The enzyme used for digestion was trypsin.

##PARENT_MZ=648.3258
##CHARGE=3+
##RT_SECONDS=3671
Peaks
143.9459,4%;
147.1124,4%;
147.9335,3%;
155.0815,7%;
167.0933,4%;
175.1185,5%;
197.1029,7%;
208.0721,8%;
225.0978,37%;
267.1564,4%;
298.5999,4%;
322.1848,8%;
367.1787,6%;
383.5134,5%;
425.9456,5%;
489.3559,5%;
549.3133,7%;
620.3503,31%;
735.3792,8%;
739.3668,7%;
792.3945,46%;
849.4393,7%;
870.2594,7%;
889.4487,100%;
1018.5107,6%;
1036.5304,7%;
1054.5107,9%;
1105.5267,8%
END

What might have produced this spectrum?
1. SHKKEEVSEPGDANIFR	almost certain

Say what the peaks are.
y1	175.1185
y2	322.1848
y4	549.3133
y5	620.3503
y6	735.3792
y7	792.3945
y8	889.4487
y10	1105.5267
b2	225.0978
b6	739.3668
b9	1054.5107
a2	197.1029
int PG	155.0815

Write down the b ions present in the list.
b2, b6 and b9.

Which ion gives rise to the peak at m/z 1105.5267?
What appears at m/z 1105.5267 is y10, namely the last 10 residues (SEPGDANIFR), charge 1+.